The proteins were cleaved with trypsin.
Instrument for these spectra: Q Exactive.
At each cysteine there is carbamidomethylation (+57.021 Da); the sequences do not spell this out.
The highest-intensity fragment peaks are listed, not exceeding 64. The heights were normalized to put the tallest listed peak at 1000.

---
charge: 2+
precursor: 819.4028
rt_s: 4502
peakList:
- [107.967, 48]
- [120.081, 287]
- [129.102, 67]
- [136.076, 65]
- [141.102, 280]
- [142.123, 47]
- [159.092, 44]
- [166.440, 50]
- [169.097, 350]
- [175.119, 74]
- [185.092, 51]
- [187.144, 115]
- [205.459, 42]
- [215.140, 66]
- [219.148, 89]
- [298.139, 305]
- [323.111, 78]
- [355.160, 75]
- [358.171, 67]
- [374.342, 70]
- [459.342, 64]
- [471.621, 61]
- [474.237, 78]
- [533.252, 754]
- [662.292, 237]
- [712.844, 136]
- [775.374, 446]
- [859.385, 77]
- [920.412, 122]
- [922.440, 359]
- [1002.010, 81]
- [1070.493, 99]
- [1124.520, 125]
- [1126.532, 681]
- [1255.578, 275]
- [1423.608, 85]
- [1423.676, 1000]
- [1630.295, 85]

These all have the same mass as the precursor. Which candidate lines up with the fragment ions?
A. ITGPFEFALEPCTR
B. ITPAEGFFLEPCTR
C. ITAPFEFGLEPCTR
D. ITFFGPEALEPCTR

Answer: B

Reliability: very strong
Fragment matches:
* 120.081 = imm(F)
* 141.102 = int PA-28
* 169.097 = int PA
* 175.119 = y1
* 187.144 = a2
* 215.140 = b2
* 298.139 = int PAE
* 355.160 = int PAEG
* 533.252 = y4
* 662.292 = y5
* 775.374 = y6
* 922.440 = y7
* 1126.532 = y9
* 1255.578 = y10
* 1423.676 = y12